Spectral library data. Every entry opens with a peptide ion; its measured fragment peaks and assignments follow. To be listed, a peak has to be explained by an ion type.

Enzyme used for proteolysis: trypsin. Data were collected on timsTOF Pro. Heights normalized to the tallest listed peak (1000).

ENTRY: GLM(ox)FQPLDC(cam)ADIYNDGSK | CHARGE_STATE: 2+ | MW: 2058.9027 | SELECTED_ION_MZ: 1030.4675
m/z 318.146, relInt 64, ann b3
m/z 423.170, relInt 26, ann internal M(ox)FQ
m/z 437.217, relInt 22, ann a4
m/z 465.214, relInt 61, ann b4
m/z 520.236, relInt 14, ann y5
m/z 529.277, relInt 31, ann b5-CH4SO
m/z 575.263, relInt 12, ann b5-H2O
m/z 576.246, relInt 16, ann b5-NH3
m/z 593.274, relInt 271, ann b5
m/z 672.263, relInt 20, ann internal PLDC(cam)AD
m/z 683.297, relInt 63, ann y6
m/z 690.325, relInt 20, ann b6
m/z 734.330, relInt 14, ann y13++
m/z 796.382, relInt 18, ann y7
m/z 803.410, relInt 29, ann b7
m/z 871.883, relInt 16, ann y15++
m/z 911.406, relInt 47, ann y8
m/z 982.445, relInt 19, ann y9
m/z 1142.481, relInt 21, ann y10
m/z 1257.504, relInt 24, ann y11
m/z 1377.616, relInt 11, ann b12
m/z 1467.642, relInt 159, ann y13
m/z 1577.682, relInt 18, ann y14-H2O
m/z 1595.693, relInt 30, ann y14
m/z 2059.903, relInt 1000, ann prec
Confidence: 0.90